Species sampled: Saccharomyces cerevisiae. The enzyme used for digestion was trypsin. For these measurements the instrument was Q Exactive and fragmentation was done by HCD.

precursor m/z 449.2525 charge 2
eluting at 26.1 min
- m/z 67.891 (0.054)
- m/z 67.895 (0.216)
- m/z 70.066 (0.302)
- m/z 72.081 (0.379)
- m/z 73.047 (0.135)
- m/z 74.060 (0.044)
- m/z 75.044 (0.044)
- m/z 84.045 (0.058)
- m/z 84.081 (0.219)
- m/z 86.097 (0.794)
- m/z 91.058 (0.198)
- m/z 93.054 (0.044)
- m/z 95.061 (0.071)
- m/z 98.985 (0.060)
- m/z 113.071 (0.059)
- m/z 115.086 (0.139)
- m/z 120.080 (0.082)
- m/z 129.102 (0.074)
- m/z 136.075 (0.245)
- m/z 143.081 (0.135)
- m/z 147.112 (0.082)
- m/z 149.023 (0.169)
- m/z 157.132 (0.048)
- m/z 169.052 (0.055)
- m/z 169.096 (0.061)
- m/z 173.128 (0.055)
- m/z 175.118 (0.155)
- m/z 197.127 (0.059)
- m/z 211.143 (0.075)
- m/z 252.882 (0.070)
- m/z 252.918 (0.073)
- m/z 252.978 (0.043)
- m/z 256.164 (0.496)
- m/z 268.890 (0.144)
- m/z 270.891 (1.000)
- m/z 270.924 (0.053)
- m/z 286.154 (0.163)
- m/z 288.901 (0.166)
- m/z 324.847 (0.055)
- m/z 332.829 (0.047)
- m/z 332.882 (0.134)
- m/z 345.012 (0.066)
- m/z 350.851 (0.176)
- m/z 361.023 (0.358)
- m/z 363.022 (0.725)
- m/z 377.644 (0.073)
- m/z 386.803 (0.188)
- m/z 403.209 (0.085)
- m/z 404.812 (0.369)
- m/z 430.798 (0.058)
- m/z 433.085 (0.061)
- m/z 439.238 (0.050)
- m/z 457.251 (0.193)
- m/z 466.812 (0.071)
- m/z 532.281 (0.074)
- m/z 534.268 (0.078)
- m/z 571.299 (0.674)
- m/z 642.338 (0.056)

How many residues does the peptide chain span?
Residues: 9.

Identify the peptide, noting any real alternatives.
AALAPAPMR
Chance of being right: 0.99

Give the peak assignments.
175.118  y1 +R
403.209  y3 +PM
571.299  y5 +PA
286.154  y5++
642.338  y6 +A
143.081  b2 +AA
256.164  b3 +L
115.086  a2
70.066  imm P
86.097  imm L/I

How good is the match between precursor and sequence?
m/z calculated: 449.2524. Resulting error: +0.3 ppm.

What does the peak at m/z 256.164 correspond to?
It is b3 at m/z 256.164: the first 3 residues (AAL), charge 1+.

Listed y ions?
y1, y3, y5 and y6.